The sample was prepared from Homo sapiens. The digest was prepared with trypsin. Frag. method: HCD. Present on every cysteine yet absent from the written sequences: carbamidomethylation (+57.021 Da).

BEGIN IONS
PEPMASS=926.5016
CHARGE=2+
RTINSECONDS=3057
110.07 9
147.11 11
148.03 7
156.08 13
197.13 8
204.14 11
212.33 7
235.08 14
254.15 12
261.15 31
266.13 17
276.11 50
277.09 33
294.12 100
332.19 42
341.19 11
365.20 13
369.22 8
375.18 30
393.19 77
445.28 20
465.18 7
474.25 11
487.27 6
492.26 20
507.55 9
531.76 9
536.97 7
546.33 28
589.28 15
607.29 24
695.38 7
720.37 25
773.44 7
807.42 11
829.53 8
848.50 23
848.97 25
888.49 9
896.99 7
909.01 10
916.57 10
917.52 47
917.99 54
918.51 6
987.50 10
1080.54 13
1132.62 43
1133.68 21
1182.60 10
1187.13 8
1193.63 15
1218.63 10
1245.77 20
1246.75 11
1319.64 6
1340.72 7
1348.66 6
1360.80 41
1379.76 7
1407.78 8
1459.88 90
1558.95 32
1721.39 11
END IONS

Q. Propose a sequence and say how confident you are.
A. (ac)-NHVVDISESGLITIAGGK
How sure: 0.90

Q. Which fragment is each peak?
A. 110.07 is imm H, 147.11 is y1, 204.14 is y2, 261.15 is y3, 266.13 is a2, 276.11 is b2-H2O, 277.09 is b2-NH3, 294.12 is b2, 332.19 is y4, 365.20 is a3, 375.18 is b3-H2O, 393.19 is b3, 445.28 is y5, 474.25 is b4-H2O, 492.26 is b4, 546.33 is y6, 607.29 is b5, 720.37 is b6, 917.99 is prec-NH3²⁺, 1132.62 is y12

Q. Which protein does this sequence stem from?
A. Glycerol-3-phosphate dehydrogenase, mitochondrial (GPD2, P43304), residues 419 to 436.

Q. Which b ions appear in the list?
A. b2, b3, b4, b5 and b6.

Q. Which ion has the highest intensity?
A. For m/z 294.12, the assignment is b2: the first 2 residues (NH), charge 1+.